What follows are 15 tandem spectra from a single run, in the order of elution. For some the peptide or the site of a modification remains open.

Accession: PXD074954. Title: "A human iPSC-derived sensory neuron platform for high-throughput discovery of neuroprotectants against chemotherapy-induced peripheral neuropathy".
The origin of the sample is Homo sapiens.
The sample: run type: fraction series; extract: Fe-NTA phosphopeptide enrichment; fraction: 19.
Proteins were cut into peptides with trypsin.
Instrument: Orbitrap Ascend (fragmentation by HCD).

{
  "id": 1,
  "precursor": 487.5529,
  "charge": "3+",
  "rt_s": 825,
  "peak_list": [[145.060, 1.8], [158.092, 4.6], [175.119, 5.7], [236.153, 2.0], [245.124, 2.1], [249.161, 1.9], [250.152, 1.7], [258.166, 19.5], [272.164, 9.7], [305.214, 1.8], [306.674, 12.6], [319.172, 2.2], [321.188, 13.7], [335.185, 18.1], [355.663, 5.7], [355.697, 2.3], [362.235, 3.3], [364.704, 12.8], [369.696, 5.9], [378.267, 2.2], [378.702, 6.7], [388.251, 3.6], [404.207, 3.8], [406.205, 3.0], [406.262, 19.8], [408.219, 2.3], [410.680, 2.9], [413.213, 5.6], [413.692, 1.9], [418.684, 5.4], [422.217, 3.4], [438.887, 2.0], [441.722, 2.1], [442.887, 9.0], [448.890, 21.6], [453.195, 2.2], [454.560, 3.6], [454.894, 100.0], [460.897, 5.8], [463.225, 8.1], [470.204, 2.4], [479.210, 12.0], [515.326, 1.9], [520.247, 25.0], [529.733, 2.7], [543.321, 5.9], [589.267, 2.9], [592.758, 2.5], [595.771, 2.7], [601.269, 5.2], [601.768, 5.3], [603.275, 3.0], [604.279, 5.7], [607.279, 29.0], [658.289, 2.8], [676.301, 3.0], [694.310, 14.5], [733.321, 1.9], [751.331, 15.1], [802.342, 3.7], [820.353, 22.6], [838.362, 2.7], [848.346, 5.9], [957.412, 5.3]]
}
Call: (tmtpro)-THS(ph)GSSGGSGSR [firm]
What each peak is:
145.060 GS internal
158.092 y1-NH3+
175.119 y1+
245.124 y2-NH3+
272.164 b2++
305.214 whole tag
306.674 b3-H3PO4++
319.172 y3+
335.185 b4-H3PO4++
355.663 b3++
378.267 a1+
378.702 b5-H3PO4++
406.205 y4+
406.262 b1+
410.680 y10-H3PO4++
418.684 b5-H2O++
422.217 b6-H3PO4++
454.894 p-H3PO4+++
463.225 y5+
479.210 y11-H3PO4++
515.326 a2+
520.247 y6+
543.321 b2+
589.267 y7-H2O+
607.279 y7+
676.301 y8-H2O+
694.310 y8+
733.321 y9-H2O+
751.331 y9+
820.353 y10-H3PO4+
957.412 y11-H3PO4+

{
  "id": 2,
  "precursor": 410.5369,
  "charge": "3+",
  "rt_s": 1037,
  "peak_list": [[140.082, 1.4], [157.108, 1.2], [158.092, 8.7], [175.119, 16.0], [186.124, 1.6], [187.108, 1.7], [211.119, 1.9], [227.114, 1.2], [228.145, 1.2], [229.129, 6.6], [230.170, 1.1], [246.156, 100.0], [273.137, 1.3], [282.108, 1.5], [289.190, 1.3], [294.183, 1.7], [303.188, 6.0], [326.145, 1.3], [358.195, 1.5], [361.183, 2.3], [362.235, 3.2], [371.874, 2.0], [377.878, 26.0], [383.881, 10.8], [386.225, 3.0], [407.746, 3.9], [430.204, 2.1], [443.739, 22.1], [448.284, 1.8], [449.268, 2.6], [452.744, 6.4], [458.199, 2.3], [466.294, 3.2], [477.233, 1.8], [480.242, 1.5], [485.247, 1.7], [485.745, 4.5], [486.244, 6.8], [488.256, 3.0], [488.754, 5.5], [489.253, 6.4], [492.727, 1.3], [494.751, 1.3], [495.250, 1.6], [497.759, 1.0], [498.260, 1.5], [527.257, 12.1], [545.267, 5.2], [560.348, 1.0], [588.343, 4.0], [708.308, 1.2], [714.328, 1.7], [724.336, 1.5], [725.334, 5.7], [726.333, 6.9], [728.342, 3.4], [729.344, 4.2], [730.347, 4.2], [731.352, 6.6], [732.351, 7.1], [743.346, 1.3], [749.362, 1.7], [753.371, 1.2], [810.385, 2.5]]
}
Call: (tmtpro)-GSRPS(ph)DAR [good]; (tmtpro)-GS(ph)RPSDAR [speculative]
What each peak is, assuming the first:
157.108 y1-H2O+
158.092 y1-NH3+
175.119 y1+
228.145 y2-H2O+
229.129 y2-NH3+
246.156 y2+
294.183 b3-H2O++
303.188 b3++
361.183 y3+
362.235 b1+
377.878 p-H3PO4+++
386.225 b5-H3PO4++
430.204 y4-H3PO4+
443.739 b6-H3PO4++
449.268 b2+
492.727 b6++
527.257 y5-H3PO4+
588.343 b3-NH3+

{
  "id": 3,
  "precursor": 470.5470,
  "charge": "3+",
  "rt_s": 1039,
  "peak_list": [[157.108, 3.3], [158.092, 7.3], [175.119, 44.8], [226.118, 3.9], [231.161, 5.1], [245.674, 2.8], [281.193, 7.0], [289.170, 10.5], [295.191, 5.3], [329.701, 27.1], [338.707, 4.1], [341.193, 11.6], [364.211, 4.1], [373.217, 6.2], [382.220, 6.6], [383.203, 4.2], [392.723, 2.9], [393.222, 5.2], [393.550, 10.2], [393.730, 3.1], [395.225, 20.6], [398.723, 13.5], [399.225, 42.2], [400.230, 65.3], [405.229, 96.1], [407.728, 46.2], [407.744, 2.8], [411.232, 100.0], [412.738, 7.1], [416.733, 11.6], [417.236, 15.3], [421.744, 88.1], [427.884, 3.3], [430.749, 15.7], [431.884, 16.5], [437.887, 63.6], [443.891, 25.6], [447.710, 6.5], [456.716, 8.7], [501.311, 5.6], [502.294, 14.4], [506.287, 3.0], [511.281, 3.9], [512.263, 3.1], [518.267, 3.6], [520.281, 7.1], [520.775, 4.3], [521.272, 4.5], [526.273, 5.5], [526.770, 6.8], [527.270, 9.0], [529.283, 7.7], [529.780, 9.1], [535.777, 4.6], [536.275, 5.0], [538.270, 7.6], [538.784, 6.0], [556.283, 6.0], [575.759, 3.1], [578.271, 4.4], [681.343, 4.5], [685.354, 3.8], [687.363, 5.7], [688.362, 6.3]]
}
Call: (tmtpro)-RGAS(ph)SS(ph)PQR [good]
What each peak is:
157.108 y1-H2O+
158.092 y1-NH3+
175.119 y1+
231.161 b1++
295.191 b3++
329.701 b4-H3PO4++
373.217 b5-H3PO4++
382.220 y3-H2O+
383.203 y3-NH3+
400.230 y3+
437.887 p-H3PO4+++
456.716 b6-H3PO4++
501.311 b2-NH3+
556.283 y5-H3PO4+

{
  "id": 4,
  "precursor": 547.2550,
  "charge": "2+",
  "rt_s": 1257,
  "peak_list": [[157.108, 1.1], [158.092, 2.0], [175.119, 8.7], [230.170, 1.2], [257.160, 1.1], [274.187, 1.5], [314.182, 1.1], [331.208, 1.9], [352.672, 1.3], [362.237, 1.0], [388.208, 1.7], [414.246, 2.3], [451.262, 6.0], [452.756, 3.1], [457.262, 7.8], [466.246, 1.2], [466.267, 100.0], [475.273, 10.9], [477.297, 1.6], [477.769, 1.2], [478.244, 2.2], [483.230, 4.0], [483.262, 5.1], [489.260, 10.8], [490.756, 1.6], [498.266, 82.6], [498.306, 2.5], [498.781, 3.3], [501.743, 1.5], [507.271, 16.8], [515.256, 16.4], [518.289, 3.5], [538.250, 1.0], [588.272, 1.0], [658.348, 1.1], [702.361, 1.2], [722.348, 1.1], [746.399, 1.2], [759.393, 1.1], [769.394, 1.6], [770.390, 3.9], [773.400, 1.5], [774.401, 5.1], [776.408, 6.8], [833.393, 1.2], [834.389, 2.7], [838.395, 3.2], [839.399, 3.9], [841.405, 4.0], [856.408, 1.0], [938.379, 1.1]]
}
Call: (tmtpro)-GSS(ph)M(ox)GVR [tentative]; (tmtpro)-GS(ph)SM(ox)GVR [tentative]
What each peak is, assuming the first:
157.108 y1-H2O+
158.092 y1-NH3+
175.119 y1+
257.160 y2-NH3+
274.187 y2+
314.182 y3-NH3+
331.208 y3+
362.237 b1+
414.246 y4-CH4SO+
478.244 y4+
498.266 p-H3PO4++
515.256 p-CH4SO++
518.289 b3-H3PO4+
538.250 p-H2O++
588.272 a3+
722.348 b5-H3PO4+

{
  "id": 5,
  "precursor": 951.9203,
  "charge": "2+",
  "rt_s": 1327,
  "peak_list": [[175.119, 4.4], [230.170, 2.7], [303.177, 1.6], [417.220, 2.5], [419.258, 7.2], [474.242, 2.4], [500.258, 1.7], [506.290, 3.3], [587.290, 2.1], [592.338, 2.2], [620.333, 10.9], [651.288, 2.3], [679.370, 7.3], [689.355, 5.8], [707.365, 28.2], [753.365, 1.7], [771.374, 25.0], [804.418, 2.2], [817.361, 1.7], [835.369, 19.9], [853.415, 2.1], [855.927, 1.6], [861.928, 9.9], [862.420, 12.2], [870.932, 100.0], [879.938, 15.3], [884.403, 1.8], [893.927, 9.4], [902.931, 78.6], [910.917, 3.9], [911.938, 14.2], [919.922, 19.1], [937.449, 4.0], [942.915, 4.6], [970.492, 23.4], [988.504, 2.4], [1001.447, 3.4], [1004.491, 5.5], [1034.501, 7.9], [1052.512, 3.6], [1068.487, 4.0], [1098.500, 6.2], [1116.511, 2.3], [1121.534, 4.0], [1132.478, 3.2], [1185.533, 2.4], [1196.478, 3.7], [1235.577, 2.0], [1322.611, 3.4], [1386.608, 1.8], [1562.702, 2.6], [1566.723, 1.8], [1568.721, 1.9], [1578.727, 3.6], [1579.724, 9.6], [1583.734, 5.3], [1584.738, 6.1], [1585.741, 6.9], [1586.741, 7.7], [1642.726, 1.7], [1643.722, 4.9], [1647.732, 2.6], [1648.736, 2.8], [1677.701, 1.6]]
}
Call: (tmtpro)-NSNSPPS(ph)PSSM(ox)NQR [good]
What each peak is:
175.119 y1+
303.177 y2+
417.220 y3+
419.258 b1+
500.258 y4-CH4SO+
506.290 b2+
587.290 y5-CH4SO+
592.338 a3+
620.333 b3+
651.288 y5+
679.370 a4+
689.355 b4-H2O+
707.365 b4+
771.374 y7-CH4SO+
804.418 b5+
817.361 y7-H2O+
835.369 y7+
902.931 p-H3PO4++
919.922 p-CH4SO++
942.915 p-H2O++
970.492 b7-H3PO4+
1001.447 y9-H3PO4+
1098.500 y10-H3PO4+
1132.478 y10-CH4SO+
1185.533 y11-H3PO4+
1196.478 y10+
1386.608 y13-H3PO4+

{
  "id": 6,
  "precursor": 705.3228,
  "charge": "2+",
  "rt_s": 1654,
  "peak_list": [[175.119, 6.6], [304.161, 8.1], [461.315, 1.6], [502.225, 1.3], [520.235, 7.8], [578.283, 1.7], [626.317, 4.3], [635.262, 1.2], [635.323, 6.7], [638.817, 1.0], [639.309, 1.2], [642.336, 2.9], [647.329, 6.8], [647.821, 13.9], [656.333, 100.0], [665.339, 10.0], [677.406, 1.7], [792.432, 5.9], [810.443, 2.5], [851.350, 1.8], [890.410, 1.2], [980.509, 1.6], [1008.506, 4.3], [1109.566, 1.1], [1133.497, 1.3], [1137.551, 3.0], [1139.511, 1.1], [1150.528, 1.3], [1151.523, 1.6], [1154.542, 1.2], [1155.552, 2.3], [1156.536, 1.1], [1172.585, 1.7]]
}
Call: (tmtpro)-RFS(ph)DSEER [firm]
What each peak is:
175.119 y1+
304.161 y2+
461.315 b1+
502.225 y4-H2O+
520.235 y4+
635.262 y5+
656.333 p-H3PO4++
677.406 b3-H3PO4+
792.432 b4-H3PO4+
851.350 y7-H3PO4+
890.410 b4+
1008.506 b6-H3PO4+
1137.551 b7-H3PO4+

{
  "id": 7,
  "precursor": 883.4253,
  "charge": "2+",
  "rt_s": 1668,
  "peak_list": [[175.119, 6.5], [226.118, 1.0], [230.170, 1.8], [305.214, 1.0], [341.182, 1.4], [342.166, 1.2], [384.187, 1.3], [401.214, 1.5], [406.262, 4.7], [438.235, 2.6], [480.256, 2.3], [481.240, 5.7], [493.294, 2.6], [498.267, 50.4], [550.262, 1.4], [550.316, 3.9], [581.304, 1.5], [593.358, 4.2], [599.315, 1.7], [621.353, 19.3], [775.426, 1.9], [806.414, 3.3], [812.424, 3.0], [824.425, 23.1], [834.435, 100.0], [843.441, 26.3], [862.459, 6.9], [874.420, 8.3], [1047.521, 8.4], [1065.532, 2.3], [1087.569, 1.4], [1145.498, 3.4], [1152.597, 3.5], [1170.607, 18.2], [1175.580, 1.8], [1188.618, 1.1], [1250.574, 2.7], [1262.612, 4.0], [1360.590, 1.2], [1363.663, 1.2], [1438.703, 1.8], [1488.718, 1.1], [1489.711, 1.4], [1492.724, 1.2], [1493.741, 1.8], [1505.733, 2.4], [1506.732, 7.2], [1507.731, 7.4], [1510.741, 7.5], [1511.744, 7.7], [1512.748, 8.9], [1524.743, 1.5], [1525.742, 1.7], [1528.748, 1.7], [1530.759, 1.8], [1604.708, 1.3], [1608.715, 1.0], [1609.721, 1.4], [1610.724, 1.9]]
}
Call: (tmtpro)-TSGAPGS(ph)PQTPPER [tentative]; (tmtpro)-TSGAPGSPQT(ph)PPER [tentative]
What each peak is, assuming the first:
175.119 y1+
226.118 PQ internal
305.214 whole tag
384.187 y3-NH3+
401.214 y3+
406.262 b1+
480.256 y4-H2O+
481.240 y4-NH3+
493.294 b2+
498.267 y4+
550.316 b3+
581.304 y5-H2O+
593.358 a4+
599.315 y5+
621.353 b4+
775.426 b6+
806.414 y7-H2O+
824.425 y7+
834.435 p-H3PO4++
874.420 p-H2O++
1047.521 y10-H3PO4+
1145.498 y10+
1170.607 b10-H3PO4+
1175.580 y12-H3PO4+
1250.574 b10-H2O+
1262.612 y13-H3PO4+
1360.590 y13+

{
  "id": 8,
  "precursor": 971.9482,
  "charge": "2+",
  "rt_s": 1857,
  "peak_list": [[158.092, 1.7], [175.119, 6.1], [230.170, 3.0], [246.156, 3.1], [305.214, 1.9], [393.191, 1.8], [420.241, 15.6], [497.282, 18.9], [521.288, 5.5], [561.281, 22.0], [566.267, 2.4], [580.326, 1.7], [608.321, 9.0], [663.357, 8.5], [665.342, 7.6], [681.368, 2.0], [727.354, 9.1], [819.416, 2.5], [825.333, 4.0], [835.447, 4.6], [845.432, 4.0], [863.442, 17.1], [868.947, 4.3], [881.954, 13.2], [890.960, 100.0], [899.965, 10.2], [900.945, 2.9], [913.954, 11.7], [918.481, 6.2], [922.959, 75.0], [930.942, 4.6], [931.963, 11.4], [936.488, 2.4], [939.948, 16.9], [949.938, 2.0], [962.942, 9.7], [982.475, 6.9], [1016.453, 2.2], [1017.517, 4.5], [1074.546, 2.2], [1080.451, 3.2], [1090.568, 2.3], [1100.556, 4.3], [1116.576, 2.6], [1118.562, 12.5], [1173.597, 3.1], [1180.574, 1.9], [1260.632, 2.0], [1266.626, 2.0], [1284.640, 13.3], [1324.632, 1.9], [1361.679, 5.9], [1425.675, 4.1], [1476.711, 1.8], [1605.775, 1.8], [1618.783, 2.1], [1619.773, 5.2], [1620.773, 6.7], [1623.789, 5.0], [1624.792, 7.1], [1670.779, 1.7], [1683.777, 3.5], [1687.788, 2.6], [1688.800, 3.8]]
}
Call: (tmtpro)-DTSGPTPGTPS(ph)PAM(ox)AR [firm]
What each peak is:
158.092 y1-NH3+
175.119 y1+
246.156 y2+
305.214 whole tag
393.191 y3+
420.241 b1+
497.282 y5-CH4SO+
521.288 b2+
561.281 y5+
580.326 a3+
608.321 b3+
665.342 b4+
727.354 y7-H3PO4+
825.333 y7+
835.447 a6+
845.432 b6-H2O+
863.442 b6+
922.959 p-H3PO4++
939.948 p-CH4SO++
962.942 p-H2O++
982.475 y10-H3PO4+
1016.453 y10-CH4SO+
1017.517 b8+
1080.451 y10+
1090.568 a9+
1100.556 b9-H2O+
1118.562 b9+
1180.574 y12-H3PO4+
1284.640 b11-H3PO4+
1324.632 y14-H3PO4+
1425.675 y15-H3PO4+

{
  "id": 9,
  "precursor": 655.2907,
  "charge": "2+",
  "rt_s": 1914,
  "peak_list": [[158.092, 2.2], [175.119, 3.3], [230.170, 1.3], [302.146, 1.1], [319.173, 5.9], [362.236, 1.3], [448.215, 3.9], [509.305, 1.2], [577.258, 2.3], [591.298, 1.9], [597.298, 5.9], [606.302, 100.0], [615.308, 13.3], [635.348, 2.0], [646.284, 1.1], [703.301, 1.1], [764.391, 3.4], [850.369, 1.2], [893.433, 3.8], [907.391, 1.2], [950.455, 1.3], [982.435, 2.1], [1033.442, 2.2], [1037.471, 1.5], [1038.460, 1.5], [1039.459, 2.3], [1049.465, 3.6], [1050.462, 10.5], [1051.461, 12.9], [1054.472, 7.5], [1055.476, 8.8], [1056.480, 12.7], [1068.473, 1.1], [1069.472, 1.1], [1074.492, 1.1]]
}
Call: (tmtpro)-GFGS(ph)EEGSR [firm]
What each peak is:
158.092 y1-NH3+
175.119 y1+
302.146 y3-NH3+
319.173 y3+
362.236 b1+
448.215 y4+
509.305 b2+
577.258 y5+
606.302 p-H3PO4++
635.348 b4-H3PO4+
646.284 p-H2O++
703.301 y7-H3PO4+
764.391 b5-H3PO4+
850.369 y8-H3PO4+
893.433 b6-H3PO4+
950.455 b7-H3PO4+

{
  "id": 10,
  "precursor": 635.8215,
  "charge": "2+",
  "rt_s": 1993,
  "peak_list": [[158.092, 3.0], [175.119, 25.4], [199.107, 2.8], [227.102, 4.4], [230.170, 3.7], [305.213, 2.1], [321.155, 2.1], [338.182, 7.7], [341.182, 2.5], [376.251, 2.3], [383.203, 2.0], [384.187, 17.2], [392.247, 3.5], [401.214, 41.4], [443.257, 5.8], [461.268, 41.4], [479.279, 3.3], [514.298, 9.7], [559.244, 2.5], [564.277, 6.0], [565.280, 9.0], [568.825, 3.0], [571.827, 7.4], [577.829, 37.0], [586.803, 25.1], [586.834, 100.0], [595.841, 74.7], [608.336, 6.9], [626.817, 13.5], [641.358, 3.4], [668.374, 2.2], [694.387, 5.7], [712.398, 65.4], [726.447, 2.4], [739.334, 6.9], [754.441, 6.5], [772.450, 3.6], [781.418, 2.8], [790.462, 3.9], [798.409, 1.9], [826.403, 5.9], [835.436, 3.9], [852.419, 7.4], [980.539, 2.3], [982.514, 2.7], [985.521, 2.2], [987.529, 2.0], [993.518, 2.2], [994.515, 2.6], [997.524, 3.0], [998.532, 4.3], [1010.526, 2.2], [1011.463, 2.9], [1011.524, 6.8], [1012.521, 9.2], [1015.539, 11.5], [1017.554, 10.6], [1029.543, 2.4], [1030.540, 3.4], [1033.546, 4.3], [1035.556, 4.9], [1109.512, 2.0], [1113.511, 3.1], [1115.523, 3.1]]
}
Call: (tmtpro)-SS(ph)PTLPER [firm]
What each peak is:
158.092 y1-NH3+
175.119 y1+
199.107 PT internal
227.102 PE internal
305.213 whole tag
383.203 y3-H2O+
384.187 y3-NH3+
392.247 b1+
401.214 y3+
461.268 b2-H3PO4+
514.298 y4+
559.244 b2+
586.834 p-H3PO4++
626.817 p-H2O++
694.387 y6-H2O+
712.398 y6+
739.334 b4-H2O+
772.450 b5-H3PO4+
781.418 y7-H3PO4+
852.419 b5-H2O+

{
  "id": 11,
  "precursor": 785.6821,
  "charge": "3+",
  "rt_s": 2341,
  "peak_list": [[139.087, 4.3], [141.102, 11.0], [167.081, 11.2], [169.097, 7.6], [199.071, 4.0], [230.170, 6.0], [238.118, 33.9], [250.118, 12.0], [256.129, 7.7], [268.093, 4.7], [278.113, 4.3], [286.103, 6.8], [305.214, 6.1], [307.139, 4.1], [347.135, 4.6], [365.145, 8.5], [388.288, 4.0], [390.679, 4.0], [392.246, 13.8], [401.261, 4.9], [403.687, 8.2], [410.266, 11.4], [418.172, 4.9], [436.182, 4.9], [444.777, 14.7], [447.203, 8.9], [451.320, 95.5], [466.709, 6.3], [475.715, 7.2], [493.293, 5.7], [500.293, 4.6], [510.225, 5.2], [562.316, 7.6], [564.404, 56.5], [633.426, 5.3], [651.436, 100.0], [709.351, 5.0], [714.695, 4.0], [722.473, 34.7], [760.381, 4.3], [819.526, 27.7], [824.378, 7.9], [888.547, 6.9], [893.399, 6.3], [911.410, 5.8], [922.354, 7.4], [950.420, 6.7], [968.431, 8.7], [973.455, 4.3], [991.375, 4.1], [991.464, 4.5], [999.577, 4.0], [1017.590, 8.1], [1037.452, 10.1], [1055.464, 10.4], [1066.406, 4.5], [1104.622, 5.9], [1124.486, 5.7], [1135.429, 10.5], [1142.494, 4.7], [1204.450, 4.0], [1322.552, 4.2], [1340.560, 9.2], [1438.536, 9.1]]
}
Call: (tmtpro)-STS(ph)M(ox)DSGSSES(ph)PASLK(tmtpro) [good]
What each peak is:
141.102 PA-CO internal
169.097 PA internal
238.118 PAS-H2O internal
256.129 PAS internal
305.214 whole tag
392.246 b1+
401.261 y5-H2O++
410.266 y5++
444.777 y6-H3PO4++
451.320 y1+
493.293 b2+
562.316 b3-H3PO4+
564.404 y2+
633.426 y3-H2O+
651.436 y3+
709.351 b4-H3PO4+
722.473 y4+
819.526 y5+
824.378 b5-H3PO4+
888.547 y6-H3PO4+
911.410 b6-H3PO4+
922.354 b5+
968.431 b7-H3PO4+
991.375 b6-H2O+
1017.590 y7-H3PO4+
1055.464 b8-H3PO4+
1066.406 b7+
1104.622 y8-H3PO4+
1135.429 b8-H2O+
1142.494 b9-H3PO4+
1438.536 b11-H3PO4+

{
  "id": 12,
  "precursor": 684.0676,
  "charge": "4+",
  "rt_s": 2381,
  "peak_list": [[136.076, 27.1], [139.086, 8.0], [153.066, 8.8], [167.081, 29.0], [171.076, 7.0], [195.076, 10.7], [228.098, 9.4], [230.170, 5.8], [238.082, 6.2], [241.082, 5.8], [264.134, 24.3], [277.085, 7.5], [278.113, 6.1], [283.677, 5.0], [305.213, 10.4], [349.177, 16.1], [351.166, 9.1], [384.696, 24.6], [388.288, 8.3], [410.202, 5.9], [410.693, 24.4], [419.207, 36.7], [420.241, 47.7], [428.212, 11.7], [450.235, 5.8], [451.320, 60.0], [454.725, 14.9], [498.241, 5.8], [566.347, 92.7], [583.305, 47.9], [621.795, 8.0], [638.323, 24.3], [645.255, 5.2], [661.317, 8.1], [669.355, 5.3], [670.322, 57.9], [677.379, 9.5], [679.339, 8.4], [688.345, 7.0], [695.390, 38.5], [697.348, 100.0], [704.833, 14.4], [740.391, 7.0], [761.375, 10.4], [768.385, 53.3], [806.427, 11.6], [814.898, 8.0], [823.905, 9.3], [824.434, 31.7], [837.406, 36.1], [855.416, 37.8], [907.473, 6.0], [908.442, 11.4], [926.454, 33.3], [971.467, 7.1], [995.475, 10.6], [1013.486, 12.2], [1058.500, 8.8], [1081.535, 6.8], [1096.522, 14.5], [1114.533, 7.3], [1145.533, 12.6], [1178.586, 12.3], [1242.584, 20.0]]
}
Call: (tmtpro)-DYNASASTIS(ph)PPSSM(ox)EEDK(tmtpro) [firm]
What each peak is:
136.076 immonium Y
277.085 M(ox)E internal
278.113 YN internal
283.677 y2++
305.213 whole tag
420.241 b1+
451.320 y1+
566.347 y2+
583.305 b2+
621.795 y8++
638.323 y9-CH4SO++
645.255 PPSSM(ox)E internal
661.317 y9-H2O++
669.355 a3+
670.322 y9++
677.379 y3-H2O+
679.339 b3-H2O+
695.390 y3+
697.348 b3+
704.833 y10-H3PO4++
740.391 a4+
761.375 y11-H3PO4++
768.385 b4+
806.427 y4-H2O+
824.434 y4+
837.406 b5-H2O+
855.416 b5+
907.473 y5-CH4SO+
908.442 b6-H2O+
926.454 b6+
971.467 y5+
995.475 b7-H2O+
1013.486 b7+
1058.500 y6+
1081.535 y7-CH4SO+
1096.522 b8-H2O+
1114.533 b8+
1145.533 y7+
1178.586 y8-CH4SO+
1242.584 y8+

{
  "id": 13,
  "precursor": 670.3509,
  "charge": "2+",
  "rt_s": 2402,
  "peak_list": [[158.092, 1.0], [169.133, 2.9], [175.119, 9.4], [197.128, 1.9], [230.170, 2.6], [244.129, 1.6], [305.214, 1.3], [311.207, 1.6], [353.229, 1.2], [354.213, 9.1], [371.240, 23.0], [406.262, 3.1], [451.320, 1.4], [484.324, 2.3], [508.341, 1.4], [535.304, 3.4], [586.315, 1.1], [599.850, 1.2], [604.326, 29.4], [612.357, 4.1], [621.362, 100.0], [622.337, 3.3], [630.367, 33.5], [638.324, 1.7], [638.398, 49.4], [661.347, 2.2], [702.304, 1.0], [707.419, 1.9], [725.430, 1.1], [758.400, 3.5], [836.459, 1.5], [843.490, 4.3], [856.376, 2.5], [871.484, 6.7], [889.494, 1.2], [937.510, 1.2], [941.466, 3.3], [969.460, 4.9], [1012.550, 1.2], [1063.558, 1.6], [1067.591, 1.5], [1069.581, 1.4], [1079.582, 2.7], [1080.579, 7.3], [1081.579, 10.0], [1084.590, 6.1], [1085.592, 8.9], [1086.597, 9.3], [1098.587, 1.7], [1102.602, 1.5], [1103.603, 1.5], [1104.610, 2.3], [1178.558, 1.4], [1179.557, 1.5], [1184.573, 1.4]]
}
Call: (tmtpro)-TES(ph)PGIPVR [firm]
What each peak is:
158.092 y1-NH3+
169.133 PV-CO internal
175.119 y1+
197.128 PV internal
305.214 whole tag
353.229 y3-H2O+
354.213 y3-NH3+
371.240 y3+
406.262 b1+
484.324 y4+
535.304 b2+
604.326 b3-H3PO4+
621.362 p-H3PO4++
638.398 y6+
661.347 p-H2O++
702.304 b3+
707.419 y7-H3PO4+
758.400 b5-H3PO4+
836.459 y8-H3PO4+
856.376 b5+
871.484 b6-H3PO4+
941.466 a6+
969.460 b6+

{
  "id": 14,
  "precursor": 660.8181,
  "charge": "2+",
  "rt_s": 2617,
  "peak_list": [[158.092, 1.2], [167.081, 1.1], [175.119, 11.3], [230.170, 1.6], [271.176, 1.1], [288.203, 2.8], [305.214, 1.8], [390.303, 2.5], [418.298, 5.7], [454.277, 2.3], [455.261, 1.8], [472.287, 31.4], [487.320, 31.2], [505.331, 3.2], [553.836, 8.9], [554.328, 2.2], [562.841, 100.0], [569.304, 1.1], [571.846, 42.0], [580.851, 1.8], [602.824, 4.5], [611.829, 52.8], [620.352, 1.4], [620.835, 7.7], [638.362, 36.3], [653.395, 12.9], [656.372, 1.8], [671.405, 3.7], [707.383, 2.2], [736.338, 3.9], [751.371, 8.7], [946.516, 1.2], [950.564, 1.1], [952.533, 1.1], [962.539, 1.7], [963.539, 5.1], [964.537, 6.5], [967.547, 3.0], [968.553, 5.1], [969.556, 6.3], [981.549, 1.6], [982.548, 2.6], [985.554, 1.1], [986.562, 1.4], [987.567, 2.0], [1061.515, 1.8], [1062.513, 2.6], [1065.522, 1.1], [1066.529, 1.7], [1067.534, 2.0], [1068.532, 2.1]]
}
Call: (tmtpro)-LS(ph)PS(ph)PSLR [firm]
What each peak is:
158.092 y1-NH3+
175.119 y1+
271.176 y2-NH3+
288.203 y2+
305.214 whole tag
390.303 a1+
418.298 b1+
454.277 y4-H2O+
455.261 y4-NH3+
472.287 y4+
487.320 b2-H3PO4+
611.829 p-H3PO4++
638.362 y6-H3PO4+
736.338 y6+
751.371 b4-H3PO4+

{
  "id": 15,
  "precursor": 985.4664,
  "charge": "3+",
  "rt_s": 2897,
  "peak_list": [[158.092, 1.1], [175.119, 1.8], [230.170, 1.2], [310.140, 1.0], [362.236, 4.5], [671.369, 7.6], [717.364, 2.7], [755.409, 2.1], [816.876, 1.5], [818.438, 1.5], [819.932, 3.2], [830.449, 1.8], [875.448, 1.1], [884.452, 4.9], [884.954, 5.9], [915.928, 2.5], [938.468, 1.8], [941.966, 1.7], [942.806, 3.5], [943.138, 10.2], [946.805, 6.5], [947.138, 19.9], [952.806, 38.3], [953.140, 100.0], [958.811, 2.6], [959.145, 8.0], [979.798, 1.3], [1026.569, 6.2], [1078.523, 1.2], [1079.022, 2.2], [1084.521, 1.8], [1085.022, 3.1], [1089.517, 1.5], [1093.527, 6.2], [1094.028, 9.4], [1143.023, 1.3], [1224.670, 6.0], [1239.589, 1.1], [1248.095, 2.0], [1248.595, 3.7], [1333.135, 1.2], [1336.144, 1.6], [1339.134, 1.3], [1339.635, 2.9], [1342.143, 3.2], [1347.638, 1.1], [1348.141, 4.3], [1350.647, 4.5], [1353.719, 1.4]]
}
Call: (tmtpro)-GPPDFSS(ph)DEEREPTPVLGSGAAAAGR [tentative]; (tmtpro)-GPPDFS(ph)SDEEREPTPVLGSGAAAAGR [tentative]
What each peak is, assuming the first:
158.092 y1-NH3+
175.119 y1+
310.140 PPD internal
362.236 b1+
671.369 b4+
717.364 y9+
755.409 y16++
816.876 b12-H3PO4++
818.438 b5+
819.932 y17++
830.449 y10+
875.448 y18-H2O++
884.452 y18++
884.954 y18++ iso1
915.928 b14-H3PO4++
941.966 y19++
952.806 p-H3PO4+++
953.140 p-H3PO4+++ iso1
979.798 p-NH3+++
1026.569 y12+
1089.517 b8-H3PO4+
1093.527 y22-H3PO4++
1094.028 y22-H3PO4++ iso1
1224.670 y14+
1248.095 y25-H3PO4++
1248.595 y25-H3PO4++ iso1
1353.719 y15+